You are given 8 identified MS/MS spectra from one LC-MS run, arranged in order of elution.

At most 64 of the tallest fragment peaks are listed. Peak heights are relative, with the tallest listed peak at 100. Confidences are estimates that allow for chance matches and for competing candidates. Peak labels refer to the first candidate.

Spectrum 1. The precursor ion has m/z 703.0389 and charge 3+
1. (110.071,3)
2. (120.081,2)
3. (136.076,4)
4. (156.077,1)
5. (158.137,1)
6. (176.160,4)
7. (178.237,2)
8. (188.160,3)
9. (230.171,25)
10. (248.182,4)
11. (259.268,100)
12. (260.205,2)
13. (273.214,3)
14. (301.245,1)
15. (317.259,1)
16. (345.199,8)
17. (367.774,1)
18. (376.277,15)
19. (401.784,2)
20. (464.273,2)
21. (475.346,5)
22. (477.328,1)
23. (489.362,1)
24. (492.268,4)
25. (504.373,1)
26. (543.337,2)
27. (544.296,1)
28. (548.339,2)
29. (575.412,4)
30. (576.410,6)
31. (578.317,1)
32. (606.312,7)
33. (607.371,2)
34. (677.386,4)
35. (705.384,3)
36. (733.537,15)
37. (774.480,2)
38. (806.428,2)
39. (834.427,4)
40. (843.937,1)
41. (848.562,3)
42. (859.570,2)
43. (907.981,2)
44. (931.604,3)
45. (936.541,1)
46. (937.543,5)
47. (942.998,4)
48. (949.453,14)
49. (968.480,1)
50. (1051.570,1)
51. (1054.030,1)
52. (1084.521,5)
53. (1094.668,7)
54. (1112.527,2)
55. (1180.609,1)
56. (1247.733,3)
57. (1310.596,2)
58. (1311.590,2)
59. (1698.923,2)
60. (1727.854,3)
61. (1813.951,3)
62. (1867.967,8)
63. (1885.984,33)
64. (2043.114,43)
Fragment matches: y1 +K[TMT6plex] at 376.277, y2 +K[TMT6plex] at 733.537, y3 +D at 848.562, b1 +[TMT6plex]-D at 345.199, b2 +F at 492.268, b3 +N at 606.312, b4 +V at 705.384, b5 +E at 834.427, b6 +D at 949.453, y4-CH4SO at 931.604, y5-CH4SO at 1094.668, y10-CH4SO at 1698.923, a2 at 464.273, a3 at 578.317, a4 at 677.386, a5 at 806.428, imm F at 120.081, imm Y at 136.076, cleaved tag at 230.171
ID: [TMT6plex]-DFNVEDYM[Oxidation]DK[TMT6plex]K[TMT6plex]
P(correct): 99%
Modifications: a TMT 6/10/11-plex tag on the N-terminus, oxidation on M8, a TMT 6/10/11-plex tag on K10 and a TMT 6/10/11-plex tag on K11
Intensity explained: 31%
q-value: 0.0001
Organism: Bacillus subtilis

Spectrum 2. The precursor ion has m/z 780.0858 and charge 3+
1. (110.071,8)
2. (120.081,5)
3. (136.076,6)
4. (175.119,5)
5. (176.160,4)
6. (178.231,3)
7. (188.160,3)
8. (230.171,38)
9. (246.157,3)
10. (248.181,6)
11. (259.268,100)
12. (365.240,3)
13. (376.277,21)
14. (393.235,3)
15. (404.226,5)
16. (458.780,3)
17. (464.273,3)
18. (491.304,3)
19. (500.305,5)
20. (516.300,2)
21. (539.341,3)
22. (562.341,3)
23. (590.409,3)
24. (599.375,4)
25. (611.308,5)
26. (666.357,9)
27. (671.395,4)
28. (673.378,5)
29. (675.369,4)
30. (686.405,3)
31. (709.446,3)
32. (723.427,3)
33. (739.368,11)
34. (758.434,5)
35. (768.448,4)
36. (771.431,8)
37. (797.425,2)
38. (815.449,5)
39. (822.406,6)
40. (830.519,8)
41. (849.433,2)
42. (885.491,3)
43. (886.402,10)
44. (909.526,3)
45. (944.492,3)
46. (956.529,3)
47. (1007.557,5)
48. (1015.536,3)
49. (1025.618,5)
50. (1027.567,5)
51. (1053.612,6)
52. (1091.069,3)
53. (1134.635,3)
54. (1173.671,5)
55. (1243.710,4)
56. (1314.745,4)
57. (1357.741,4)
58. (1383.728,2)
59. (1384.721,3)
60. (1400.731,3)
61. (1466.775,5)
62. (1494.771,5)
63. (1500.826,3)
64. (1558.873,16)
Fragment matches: y1 +R at 175.119, y4 +TAG at 404.226, y9 at 1007.557, b4^2+ at 458.780, b5 +H at 1053.612, b7^2+ +YD at 666.357, b8 +Y at 1494.771, b9^2+ +V at 797.425, b8-NH3^2+ at 739.368, a5 at 1025.618, a8 at 1466.775, imm H at 110.071, imm Y at 136.076, cleaved tag at 230.171
ID: [TMT6plex]-AK[TMT6plex]EEHYDYVILDTAGR
P(correct): 90%
Modifications: a TMT 6/10/11-plex tag on the N-terminus and a TMT 6/10/11-plex tag on K2
Intensity explained: 26%
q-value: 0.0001
Organism: Bacillus subtilis

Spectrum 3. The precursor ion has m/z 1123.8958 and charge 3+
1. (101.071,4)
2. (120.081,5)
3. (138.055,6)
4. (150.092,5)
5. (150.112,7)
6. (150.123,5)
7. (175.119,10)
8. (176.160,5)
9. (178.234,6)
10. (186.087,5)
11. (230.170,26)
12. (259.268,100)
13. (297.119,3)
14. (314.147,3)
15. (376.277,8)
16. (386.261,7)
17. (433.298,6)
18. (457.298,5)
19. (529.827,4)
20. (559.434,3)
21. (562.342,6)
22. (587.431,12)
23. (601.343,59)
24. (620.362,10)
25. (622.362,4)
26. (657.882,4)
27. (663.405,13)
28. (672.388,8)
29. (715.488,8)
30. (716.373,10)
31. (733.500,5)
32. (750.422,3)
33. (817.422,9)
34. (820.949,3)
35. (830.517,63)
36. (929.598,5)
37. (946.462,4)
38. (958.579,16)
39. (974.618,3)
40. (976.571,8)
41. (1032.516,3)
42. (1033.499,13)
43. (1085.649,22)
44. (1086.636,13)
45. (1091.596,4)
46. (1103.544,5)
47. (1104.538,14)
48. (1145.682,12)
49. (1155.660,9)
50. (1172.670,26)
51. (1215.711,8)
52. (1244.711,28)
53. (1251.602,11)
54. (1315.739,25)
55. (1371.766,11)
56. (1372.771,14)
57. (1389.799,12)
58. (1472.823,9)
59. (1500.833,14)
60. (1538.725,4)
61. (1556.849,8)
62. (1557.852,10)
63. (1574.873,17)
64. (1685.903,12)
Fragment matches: y1 +R at 175.119, y5 at 601.343, y6 +D at 716.373, y7 +T at 817.422, y8 +E at 946.462, y9 +S at 1033.499, y10 +A at 1104.538, y11 +F at 1251.602, y14 +GTE at 1538.725, b1 +[TMT6plex]-K[TMT6plex] at 587.431, b2 +Q at 715.488, b5 +NQQ at 1085.649, b6 +S at 1172.670, b7^2+ +A at 622.362, b8^2+ +A at 657.882, b9 +G at 1371.766, b10^2+ +Q at 750.422, b11 +G at 1556.849, b6-NH3 at 1155.660, a1 at 559.434, internal-QGQ at 314.147, imm Q at 101.071, imm F at 120.081, cleaved tag at 230.170, b9 13C at 1372.771, b11 13C at 1557.852
ID: [TMT6plex]-K[TMT6plex]QNQQSAAGQGQFGTEFASETDAQQVR
P(correct): 99%
Modifications: a TMT 6/10/11-plex tag on the N-terminus and a TMT 6/10/11-plex tag on K1
Intensity explained: 39%
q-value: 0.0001
Organism: Bacillus subtilis

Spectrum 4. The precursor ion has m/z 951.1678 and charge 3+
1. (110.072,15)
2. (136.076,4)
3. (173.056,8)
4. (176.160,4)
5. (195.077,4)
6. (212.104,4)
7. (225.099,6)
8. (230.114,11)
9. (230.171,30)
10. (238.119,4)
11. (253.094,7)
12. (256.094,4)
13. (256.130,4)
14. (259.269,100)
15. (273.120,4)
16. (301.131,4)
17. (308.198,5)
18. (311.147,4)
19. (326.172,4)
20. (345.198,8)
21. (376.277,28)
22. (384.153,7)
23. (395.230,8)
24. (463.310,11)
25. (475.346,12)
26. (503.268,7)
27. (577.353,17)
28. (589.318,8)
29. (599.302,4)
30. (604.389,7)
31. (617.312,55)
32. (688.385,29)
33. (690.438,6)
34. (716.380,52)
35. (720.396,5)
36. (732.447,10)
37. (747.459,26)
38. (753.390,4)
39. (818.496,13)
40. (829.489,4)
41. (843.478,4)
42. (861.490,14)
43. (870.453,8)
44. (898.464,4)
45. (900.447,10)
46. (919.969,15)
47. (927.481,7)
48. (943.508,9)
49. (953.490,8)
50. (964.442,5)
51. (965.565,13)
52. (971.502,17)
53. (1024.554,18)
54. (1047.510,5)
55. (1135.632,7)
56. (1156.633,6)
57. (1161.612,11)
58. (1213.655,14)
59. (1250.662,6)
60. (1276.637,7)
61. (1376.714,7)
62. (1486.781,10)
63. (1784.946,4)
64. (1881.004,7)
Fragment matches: y1 +K[TMT6plex] at 376.277, y2 +V at 475.346, y3 +E at 604.389, y4 +Q at 732.447, y5 +E at 861.490, y6 +Y at 1024.554, y7 +H at 1161.612, y8 +D at 1276.637, y10 +PL at 1486.781, y14 at 1881.004, b1 +[TMT6plex]-D at 345.198, b3 +GT at 503.268, b4 +N at 617.312, b5 +V at 716.380, b7 +PG at 870.453, b8 +T at 971.502, y5-H2O at 843.478, b4-H2O at 599.302, b8-H2O at 953.490, a4 at 589.318, a5 at 688.385, a8 at 943.508, internal-DH-CO at 225.099, internal-PGT-H2O at 238.119, internal-DH at 253.094, internal-PGT at 256.130, internal-GTN at 273.120, internal-HY at 301.131, internal-PPL at 308.198, internal-PLD at 326.172, internal-PPLS at 395.230, imm H at 110.072, imm Y at 136.076, cleaved tag at 230.171
ID: [TMT6plex]-DGTNVPGTPPLSPLDHYEQEVK[TMT6plex]
P(correct): 99%
Modifications: a TMT 6/10/11-plex tag on the N-terminus and a TMT 6/10/11-plex tag on K22
Intensity explained: 56%
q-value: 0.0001
Organism: Bacillus subtilis

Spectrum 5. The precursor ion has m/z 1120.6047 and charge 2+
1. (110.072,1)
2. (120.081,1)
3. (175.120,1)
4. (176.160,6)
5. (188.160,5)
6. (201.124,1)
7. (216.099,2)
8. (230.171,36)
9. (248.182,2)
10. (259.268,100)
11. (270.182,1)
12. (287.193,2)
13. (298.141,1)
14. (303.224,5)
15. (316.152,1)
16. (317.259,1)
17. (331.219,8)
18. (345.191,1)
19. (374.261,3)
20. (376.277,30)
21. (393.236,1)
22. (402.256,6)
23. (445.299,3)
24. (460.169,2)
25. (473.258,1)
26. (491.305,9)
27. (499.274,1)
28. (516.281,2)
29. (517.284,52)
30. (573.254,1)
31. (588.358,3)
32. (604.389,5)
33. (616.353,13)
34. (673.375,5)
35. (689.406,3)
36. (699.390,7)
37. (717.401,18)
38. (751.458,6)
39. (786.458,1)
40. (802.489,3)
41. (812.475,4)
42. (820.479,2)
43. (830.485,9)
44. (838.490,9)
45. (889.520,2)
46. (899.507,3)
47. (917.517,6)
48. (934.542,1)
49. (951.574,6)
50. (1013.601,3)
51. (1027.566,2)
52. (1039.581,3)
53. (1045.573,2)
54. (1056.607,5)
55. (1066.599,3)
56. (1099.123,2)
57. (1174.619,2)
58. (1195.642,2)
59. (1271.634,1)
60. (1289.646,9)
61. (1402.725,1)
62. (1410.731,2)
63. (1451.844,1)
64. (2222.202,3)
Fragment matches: y1 +K[TMT6plex] at 376.277, y2 +D at 491.305, y3 +I at 604.389, y4 +F at 751.458, y5 +S at 838.490, y6 +I at 951.574, y7 +D at 1066.599, y8 +E at 1195.642, y10 +SQ at 1410.731, b1 +[TMT6plex]-T at 331.219, b2 +A at 402.256, b3 +D at 517.284, b4 +V at 616.353, b5 +T at 717.401, b6 +L at 830.485, b7 +S at 917.517, b8 +Q at 1045.573, b9 +E at 1174.619, b10 +D at 1289.646, b11 +I at 1402.725, y5-H2O at 820.479, y6-NH3 at 934.542, b3-H2O at 499.274, b5-H2O at 699.390, b6-H2O at 812.475, b7-H2O at 899.507, b8-H2O at 1027.566, b10-H2O at 1271.634, a1 at 303.224, a2 at 374.261, a4 at 588.358, a5 at 689.406, a6 at 802.489, a7 at 889.520, internal-VT at 201.124, internal-SQ at 216.099, internal-DVT-H2O at 298.141, internal-DVT at 316.152, internal-SQED at 460.169, imm F at 120.081, cleaved tag at 230.171
ID: [TMT6plex]-TADVTLSQEDISFIDK[TMT6plex]
P(correct): 99%
Modifications: a TMT 6/10/11-plex tag on the N-terminus and a TMT 6/10/11-plex tag on K16
Intensity explained: 65%
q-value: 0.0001
Organism: Bacillus subtilis

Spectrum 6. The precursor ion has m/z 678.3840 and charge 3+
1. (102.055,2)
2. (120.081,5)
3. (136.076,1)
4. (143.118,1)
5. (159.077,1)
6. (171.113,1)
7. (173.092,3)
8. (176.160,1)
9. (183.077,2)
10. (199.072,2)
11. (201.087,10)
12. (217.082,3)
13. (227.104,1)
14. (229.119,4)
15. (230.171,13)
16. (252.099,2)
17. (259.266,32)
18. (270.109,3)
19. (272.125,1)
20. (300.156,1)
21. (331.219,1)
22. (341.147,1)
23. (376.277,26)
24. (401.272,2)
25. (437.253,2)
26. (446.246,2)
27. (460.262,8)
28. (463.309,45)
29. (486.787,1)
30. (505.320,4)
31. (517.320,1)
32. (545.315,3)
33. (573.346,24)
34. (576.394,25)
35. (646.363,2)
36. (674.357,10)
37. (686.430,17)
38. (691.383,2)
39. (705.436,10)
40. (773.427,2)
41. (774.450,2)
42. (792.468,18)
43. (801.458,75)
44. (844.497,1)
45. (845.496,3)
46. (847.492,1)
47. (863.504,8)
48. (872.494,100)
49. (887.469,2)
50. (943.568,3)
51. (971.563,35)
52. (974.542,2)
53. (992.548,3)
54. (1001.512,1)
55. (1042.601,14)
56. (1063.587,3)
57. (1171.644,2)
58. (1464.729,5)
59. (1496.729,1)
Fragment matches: y1 +K[TMT6plex] at 376.277, y2 +S at 463.309, y3 +L at 576.394, y4 +E at 705.436, y5 +S at 792.468, y6 +A at 863.504, y7 +E at 992.548, y8 +A at 1063.587, b1 +[TMT6plex]-T at 331.219, b2 +E at 460.262, b3 +L at 573.346, b4 +I at 686.430, y6-H2O at 845.496, y7-H2O at 974.542, internal-AEA at 272.125, internal-VAE at 300.156, imm E at 102.055, cleaved tag at 230.171
ID: [TMT6plex]-TELINAVAEASELSK[TMT6plex]
P(correct): 90%
Modifications: a TMT 6/10/11-plex tag on the N-terminus and a TMT 6/10/11-plex tag on K15
Intensity explained: 38%
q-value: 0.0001
Organism: Bacillus subtilis

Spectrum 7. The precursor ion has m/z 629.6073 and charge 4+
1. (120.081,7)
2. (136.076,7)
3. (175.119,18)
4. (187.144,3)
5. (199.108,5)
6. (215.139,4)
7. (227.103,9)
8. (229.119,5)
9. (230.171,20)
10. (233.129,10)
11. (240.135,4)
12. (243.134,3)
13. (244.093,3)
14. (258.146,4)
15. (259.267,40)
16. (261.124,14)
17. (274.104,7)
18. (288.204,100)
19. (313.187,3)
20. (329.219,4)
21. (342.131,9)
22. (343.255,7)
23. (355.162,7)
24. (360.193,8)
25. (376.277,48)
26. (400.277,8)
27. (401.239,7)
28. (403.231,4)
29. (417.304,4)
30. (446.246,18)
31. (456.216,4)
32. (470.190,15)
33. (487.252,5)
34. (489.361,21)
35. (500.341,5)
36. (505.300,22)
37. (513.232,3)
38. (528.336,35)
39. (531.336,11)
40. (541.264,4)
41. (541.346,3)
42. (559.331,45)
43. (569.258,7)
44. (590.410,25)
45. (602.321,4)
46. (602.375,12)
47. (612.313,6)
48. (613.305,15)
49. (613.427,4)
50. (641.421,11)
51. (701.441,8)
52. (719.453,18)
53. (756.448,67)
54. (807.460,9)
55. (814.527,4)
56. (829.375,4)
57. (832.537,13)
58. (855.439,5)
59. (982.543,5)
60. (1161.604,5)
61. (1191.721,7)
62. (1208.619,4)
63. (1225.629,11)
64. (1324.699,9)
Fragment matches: y1 +K[TMT6plex] at 376.277, y2 +I at 489.361, y3 +T at 590.410, y4 +E at 719.453, y5 +L at 832.537, y8 +PYV at 1191.721, b1 +[TMT6plex]-L at 343.255, b2 +G at 400.277, b3 +Q at 528.336, b4 +I at 641.421, b5 +D at 756.448, b7 +PE at 982.543, b9 +QD at 1225.629, b10 +V at 1324.699, y4-H2O at 701.441, y5-H2O at 814.527, a3 at 500.341, a4 at 613.427, internal-DPE at 342.131, internal-PEQ at 355.162, internal-VPY at 360.193, internal-DPEQ at 470.190, internal-PEQDV at 569.258, internal-PYVLE at 602.321, imm Y at 136.076, cleaved tag at 230.171
ID: [TMT6plex]-LGQIDPEQDVPYVLETIK[TMT6plex]
P(correct): 99%
Modifications: a TMT 6/10/11-plex tag on the N-terminus and a TMT 6/10/11-plex tag on K18
Intensity explained: 47%
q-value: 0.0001
Organism: Bacillus subtilis

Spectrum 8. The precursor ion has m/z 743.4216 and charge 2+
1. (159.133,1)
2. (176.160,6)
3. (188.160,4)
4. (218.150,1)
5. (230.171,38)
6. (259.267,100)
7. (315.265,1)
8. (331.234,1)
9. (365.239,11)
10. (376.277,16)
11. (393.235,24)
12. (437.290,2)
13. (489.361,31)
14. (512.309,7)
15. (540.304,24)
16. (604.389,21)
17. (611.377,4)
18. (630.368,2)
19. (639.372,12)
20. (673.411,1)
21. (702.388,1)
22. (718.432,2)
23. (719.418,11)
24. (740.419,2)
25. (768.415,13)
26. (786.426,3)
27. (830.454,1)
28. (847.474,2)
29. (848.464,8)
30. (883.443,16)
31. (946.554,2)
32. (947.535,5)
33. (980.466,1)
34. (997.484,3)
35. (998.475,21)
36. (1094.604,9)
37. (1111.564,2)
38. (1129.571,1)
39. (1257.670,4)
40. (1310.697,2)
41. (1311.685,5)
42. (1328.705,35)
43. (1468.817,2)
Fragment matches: y1 +K[TMT6plex] at 376.277, y2 +I at 489.361, y3 +D at 604.389, y4 +N at 718.432, y5 +E at 847.474, b1 +[TMT6plex]-Y at 393.235, b2 +F at 540.304, b3 +V at 639.372, b4 +E at 768.415, b6 +ND at 997.484, y5-NH3 at 830.454, b6-NH3 at 980.466, a1 at 365.239, a2 at 512.309, a3 at 611.377, a4 at 740.419, cleaved tag at 230.171
ID: [TMT6plex]-YFVENDIK[TMT6plex]
P(correct): 99%
Modifications: a TMT 6/10/11-plex tag on the N-terminus and a TMT 6/10/11-plex tag on K8
Intensity explained: 46%
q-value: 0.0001
Organism: Bacillus subtilis

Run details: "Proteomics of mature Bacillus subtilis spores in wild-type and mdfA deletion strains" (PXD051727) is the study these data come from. The sample was prepared from Bacillus subtilis PY79. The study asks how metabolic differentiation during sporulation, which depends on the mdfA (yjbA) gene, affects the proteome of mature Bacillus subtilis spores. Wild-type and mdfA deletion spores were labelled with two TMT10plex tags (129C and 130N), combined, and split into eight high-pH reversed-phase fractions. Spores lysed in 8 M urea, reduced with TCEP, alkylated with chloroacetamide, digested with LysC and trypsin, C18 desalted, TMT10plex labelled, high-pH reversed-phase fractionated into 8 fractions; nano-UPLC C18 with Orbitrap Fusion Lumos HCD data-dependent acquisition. Sample details: strain: PY79; material: mature spores; extract: high pH reversed-phase peptide fraction; fraction: 3. The proteins underwent trypsin digestion.